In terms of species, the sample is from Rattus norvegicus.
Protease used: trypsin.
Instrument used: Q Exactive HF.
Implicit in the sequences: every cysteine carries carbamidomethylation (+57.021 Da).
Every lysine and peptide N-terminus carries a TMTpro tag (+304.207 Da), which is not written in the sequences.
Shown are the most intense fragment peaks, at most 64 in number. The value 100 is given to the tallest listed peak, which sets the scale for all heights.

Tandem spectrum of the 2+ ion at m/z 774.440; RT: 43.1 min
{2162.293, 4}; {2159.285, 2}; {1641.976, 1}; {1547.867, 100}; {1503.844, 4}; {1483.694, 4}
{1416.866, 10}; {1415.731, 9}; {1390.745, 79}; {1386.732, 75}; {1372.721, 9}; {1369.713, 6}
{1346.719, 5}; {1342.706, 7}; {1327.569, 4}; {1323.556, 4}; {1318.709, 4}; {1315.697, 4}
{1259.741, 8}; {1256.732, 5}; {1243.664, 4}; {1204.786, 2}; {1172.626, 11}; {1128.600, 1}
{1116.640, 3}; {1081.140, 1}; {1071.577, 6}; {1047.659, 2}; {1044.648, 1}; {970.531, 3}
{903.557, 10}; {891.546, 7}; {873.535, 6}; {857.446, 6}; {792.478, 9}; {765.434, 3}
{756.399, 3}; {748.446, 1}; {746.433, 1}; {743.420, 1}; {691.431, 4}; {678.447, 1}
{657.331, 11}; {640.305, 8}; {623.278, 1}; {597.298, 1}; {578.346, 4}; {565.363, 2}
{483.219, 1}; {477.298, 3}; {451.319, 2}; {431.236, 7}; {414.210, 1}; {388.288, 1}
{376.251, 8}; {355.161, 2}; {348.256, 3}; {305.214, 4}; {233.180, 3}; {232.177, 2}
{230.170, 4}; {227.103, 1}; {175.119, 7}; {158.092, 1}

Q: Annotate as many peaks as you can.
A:
175.119	y1
431.236	y3
657.331	y5
756.399	y6
857.446	y7
970.531	y8
1071.577	y9
1172.626	y10
376.251	b1
477.298	b2
578.346	b3
691.431	b4
792.478	b5
891.546	b6
158.092	y1-NH3
414.210	y3-NH3
640.305	y5-NH3
873.535	b6-H2O
348.256	a1
765.434	prec-H2O²⁺
1547.867	prec
355.161	internal PEQ
483.219	internal PEQQ
305.214	whole tag

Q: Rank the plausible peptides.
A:
1. ATTLTVPEQQR, probability 99%